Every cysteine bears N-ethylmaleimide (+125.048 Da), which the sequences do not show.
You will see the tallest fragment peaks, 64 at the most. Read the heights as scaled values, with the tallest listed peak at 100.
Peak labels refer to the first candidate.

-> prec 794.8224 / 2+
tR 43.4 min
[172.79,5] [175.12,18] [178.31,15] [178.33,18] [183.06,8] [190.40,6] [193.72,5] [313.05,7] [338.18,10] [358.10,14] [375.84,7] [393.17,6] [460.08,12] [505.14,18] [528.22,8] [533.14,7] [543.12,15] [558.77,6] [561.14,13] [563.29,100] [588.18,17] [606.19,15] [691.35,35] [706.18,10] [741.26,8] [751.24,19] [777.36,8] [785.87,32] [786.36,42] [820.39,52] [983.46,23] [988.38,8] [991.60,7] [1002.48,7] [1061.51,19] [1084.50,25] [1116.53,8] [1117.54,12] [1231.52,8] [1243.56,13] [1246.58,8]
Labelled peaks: 175.12 y1, 338.18 y2, 358.10 b2, 505.14 b3, 563.29 y4, 588.18 b4-H2O, 606.19 b4, 691.35 y5, 751.24 b5-H2O, 820.39 y6, 983.46 y7, 1084.50 y8
ID: CEM(ox)TYEQPQYR
Est. probability: 99%
Modified residues: oxidation on M3
Precursor mass error: -2.0 ppm
Intensity explained: 52%
Precursor neutral mass: 1587.630 Da
Order not fixed by the main ion series: C1-E2, P8-Q9

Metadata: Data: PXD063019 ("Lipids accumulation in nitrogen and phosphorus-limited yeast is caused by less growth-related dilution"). Species listed for the study: Yarrowia lipolytica and Rhodotorula toruloides. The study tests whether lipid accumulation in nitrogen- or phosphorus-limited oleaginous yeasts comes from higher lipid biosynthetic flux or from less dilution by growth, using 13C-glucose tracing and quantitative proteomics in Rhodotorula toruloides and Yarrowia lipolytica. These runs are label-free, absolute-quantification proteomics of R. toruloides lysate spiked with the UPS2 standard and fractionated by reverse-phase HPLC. Conditions of this sample: strain: IFO0880; material: cells; method: label-free data-dependent acquisition, Orbitrap Fusion Lumos. The digesting enzyme was trypsin. Fragmentation mode: HCD.